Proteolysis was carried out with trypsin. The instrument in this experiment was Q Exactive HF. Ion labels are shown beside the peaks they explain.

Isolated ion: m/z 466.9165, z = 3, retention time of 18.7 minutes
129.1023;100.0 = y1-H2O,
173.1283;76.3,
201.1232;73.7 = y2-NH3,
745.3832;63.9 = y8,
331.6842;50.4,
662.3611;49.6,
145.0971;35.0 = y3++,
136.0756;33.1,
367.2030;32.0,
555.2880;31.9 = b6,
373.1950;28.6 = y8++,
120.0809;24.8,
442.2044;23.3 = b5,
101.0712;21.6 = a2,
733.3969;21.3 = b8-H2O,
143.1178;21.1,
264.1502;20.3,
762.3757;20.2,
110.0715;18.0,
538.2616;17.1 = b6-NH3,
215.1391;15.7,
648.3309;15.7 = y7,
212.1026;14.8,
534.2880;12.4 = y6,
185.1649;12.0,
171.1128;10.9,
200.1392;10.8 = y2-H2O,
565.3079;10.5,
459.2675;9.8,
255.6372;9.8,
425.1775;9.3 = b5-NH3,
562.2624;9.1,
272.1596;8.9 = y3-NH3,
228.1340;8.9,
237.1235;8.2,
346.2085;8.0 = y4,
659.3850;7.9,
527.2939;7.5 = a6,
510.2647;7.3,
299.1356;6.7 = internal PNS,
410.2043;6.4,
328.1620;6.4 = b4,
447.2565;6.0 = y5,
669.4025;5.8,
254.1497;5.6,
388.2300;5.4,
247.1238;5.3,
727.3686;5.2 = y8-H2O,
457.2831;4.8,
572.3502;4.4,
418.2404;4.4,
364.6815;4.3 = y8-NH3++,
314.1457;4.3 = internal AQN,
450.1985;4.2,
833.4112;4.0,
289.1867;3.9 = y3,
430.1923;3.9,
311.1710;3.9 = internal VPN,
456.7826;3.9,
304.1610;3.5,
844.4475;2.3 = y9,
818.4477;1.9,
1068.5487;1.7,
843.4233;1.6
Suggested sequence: AGAQNIVPNSTGAAK
How sure: high, 99%
Other possibilities: none
Molecular formula: C58H99N19O21 | Theoretical neutral mass: 1397.7263 Da | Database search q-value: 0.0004